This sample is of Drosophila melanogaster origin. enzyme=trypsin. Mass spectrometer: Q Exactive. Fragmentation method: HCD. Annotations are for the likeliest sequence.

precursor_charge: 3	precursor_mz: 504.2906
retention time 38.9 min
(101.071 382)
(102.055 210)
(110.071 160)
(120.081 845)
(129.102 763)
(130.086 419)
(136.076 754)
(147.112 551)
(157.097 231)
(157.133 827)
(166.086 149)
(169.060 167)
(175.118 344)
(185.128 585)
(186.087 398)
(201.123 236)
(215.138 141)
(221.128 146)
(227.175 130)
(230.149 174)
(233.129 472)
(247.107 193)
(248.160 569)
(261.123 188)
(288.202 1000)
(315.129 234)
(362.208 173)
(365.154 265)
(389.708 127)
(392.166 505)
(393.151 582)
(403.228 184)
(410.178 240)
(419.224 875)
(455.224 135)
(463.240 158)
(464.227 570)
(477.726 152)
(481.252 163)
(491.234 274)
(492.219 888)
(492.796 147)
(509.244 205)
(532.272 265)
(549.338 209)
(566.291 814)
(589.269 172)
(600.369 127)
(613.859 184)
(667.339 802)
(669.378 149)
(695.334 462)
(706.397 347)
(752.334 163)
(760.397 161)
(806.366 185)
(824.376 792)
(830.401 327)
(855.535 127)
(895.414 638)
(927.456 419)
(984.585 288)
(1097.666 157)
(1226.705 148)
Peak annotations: y1+ +K (147.112), y2+ +T (248.160), y6+ (600.369), y8+ +VR (855.535), y9+ +E (984.585), y9++ (492.796), y10+ +I (1097.666), y10++ (549.338), y11+ +E (1226.705), y11++ (613.859), y13++ +GQ (706.397), b2+ +VG (157.097), y1-NH3+ (130.086), y2-H2O+ (230.149), y4-NH3++ (215.138), y12-NH3++ (669.378), a2+ (129.102), int GQE (315.129), imm. Q (101.071), imm. E (102.055)
Proposed sequence: VGQEIEVRPGVVTK [near certain]
Error: -1.0 ppm
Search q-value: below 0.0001
Protein: Eukaryotic translation initiation factor 2 subunit 3 (eIF2gamma, Q24208)
Position in protein: 289-302
Stretches of unproven order: V7-R8, P9-V12